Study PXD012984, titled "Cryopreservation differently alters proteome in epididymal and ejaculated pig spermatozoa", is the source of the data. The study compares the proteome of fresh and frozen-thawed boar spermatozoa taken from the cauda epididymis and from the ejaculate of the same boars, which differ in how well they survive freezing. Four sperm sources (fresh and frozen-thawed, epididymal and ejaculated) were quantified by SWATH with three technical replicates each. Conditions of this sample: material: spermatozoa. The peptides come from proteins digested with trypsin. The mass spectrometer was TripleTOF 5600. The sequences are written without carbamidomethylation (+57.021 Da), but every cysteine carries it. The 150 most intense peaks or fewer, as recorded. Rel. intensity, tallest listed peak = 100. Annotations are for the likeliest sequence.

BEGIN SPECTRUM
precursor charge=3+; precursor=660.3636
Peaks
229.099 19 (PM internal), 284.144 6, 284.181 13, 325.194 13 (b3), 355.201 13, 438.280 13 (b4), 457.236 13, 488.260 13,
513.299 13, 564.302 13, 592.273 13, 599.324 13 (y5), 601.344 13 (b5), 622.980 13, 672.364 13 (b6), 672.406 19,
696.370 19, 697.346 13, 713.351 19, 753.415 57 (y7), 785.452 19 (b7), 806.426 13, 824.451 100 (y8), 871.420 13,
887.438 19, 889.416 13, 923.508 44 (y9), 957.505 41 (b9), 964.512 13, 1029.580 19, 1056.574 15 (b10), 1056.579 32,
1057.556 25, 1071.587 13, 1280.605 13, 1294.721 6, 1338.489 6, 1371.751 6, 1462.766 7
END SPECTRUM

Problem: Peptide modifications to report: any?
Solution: No, there is none to report.

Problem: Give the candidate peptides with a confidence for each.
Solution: IPNIYAIGDVVAGPMLAHK
Reliability: strong, 95%

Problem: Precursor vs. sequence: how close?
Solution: From the calculated m/z, 660.3643, an error of -1.0 ppm follows.